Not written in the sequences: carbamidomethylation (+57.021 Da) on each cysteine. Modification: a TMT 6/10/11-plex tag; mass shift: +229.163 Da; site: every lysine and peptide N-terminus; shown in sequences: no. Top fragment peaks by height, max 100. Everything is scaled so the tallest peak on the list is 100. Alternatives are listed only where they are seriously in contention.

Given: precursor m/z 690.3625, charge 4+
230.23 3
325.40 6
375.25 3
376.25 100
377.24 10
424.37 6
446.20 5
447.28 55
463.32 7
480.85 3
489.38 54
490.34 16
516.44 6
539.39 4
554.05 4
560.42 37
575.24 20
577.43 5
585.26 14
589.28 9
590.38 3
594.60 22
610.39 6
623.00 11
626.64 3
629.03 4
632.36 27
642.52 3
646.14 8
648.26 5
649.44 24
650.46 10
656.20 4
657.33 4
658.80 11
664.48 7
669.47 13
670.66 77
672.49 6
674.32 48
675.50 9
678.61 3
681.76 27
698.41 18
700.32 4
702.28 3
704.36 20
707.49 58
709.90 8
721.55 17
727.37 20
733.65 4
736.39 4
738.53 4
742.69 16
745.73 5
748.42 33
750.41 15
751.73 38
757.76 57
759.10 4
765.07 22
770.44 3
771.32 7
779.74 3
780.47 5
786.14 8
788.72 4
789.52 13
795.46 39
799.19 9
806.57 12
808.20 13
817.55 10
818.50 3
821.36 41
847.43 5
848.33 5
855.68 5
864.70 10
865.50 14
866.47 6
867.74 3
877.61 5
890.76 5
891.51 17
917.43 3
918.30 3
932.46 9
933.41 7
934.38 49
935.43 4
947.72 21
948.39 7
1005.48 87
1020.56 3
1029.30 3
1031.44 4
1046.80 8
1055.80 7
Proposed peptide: SASNIDDVLGHHTGFLDTCLK (confidence 0.99)
Modified residues: only the fixed ones
Calculated monoisotopic mass: 2757.4162 Da
Precursor error: +1.7 ppm
Share of listed intensity explained: 43%
Bonds covered: 11 of 20
Protein: Gamma-tubulin complex component 2 (TUBGCP2, Q9BSJ2)
Species: Homo sapiens
Order taken from the database: S1-N4, I5-D7, G10-H12, T13-F15
Assigned peaks: y1 at 376.25 | b17^2 at 1005.48 | b19^3 at 757.76 | a3 at 447.28 | y2 at 489.38 | b20^3 at 795.46 | y3-NH3 or b16^3 at 632.36 | y3 at 649.44 | b15^3 at 594.60 | b16^2 at 947.72 | b18^3 at 704.36 | y2 iso1 at 490.34 | y4 at 750.41 | y5 at 865.50 | y12^2 at 808.20 | y3 iso1 at 650.46 | y1 iso1 at 377.24 | y13^2 at 864.70 | b14^2 or b6 at 817.55 | b4 at 589.28 | b7 at 932.46 | y5 iso1 at 866.47 | y5-H2O at 847.43 | b12^2 at 738.53 | b8 at 1031.44 | b4 iso1 at 590.38

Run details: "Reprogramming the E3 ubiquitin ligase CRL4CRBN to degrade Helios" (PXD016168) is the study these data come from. This one is from Homo sapiens. Conditions of this sample: run type: fraction series; strain: Jurkat; material: cells; health: T-cell acute lymphoblastic leukemia cell line; time: 4 hours; tmt channels: vehicle (DMSO) x3, ALV1 1 µM, ALV2 1 µM; fraction: 4. Proteolysis was carried out with trypsin. How were the spectra acquired? On Orbitrap Fusion Lumos, using CID. Fragment m/z values are accurate only to about 0.5.